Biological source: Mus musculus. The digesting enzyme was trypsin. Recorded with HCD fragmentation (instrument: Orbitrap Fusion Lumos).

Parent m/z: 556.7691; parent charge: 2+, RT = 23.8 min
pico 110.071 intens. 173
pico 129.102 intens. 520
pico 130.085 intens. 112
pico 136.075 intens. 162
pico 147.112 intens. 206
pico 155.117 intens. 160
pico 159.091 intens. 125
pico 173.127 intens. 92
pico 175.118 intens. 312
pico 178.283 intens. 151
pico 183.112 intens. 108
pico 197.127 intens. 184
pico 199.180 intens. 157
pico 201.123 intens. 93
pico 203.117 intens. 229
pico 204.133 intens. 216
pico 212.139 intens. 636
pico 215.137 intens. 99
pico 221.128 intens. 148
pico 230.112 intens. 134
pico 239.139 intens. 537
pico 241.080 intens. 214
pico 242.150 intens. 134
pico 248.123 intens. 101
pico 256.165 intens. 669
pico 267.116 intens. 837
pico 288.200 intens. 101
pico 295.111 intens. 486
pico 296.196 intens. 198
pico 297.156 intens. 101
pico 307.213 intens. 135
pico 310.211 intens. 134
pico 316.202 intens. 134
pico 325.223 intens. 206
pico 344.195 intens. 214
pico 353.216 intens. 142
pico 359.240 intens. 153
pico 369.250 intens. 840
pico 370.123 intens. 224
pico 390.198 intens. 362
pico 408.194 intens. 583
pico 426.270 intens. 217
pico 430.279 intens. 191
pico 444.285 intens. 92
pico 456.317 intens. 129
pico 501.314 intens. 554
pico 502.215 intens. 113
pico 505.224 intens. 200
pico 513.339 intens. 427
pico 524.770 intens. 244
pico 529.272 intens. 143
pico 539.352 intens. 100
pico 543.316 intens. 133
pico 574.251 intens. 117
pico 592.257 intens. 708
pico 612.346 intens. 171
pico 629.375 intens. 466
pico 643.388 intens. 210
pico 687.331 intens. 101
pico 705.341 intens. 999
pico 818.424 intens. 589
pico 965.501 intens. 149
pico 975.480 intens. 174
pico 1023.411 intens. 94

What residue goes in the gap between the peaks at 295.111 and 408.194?
With a residue mass of 113.084, leucine or isoleucine (L/I) matches the gap of 113.083.

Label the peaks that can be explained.
y1-18	129.102
y1-17	130.085
y1	147.112
y2	204.133
a2	267.116
b2	295.111
b3-64	344.195
y4	390.198
b3	408.194
y5	505.224
precursor-64^2	524.770
y6-18	574.251
y6	592.257
y7-18	687.331
y7	705.341
y8	818.424
y9	965.501

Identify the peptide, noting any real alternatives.
M[+15.9949]FILSDGEGK
Estimated confidence: 99%
Alternatives: nothing close

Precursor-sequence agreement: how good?
Calculated m/z: 556.7683; error: +1.5 ppm.

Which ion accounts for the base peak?
m/z 705.341 is due to y7, that is, the last 7 residues (LSDGEGK), charge 1+.